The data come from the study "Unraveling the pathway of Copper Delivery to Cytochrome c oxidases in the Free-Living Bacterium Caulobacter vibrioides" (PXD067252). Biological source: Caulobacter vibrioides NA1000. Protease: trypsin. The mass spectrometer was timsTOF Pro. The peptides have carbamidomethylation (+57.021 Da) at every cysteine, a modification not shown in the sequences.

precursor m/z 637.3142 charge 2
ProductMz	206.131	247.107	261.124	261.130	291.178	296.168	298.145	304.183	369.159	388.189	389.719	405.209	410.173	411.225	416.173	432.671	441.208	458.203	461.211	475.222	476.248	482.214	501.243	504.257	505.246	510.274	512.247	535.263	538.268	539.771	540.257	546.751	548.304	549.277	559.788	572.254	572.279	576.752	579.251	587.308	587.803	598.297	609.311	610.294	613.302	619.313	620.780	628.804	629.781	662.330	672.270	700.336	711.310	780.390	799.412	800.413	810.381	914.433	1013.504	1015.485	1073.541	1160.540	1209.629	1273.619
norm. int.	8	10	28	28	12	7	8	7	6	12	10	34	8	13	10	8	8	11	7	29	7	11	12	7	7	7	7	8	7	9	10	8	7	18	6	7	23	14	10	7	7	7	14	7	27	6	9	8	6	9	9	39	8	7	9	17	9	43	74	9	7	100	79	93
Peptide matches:
* LM(ox)VDVSHANSGK (confidence 50%)
* IM(ox)VDVSHANSGK (confidence 50%)
Observed mass: 1272.614 Da
Fragment annotation, assuming the first: b2 (261.124) | y4-17 (388.189) | y4 (405.209) | b4-64 (411.225) | b4 (475.222) | y5 (476.248) | y11-17^2 (572.254) | y6 (613.302) | prec-17^2 (628.804) | y7 (700.336) | y8 (799.412) | y9 (914.433) | y10 (1013.504) | y11 (1160.540) | prec (1273.619)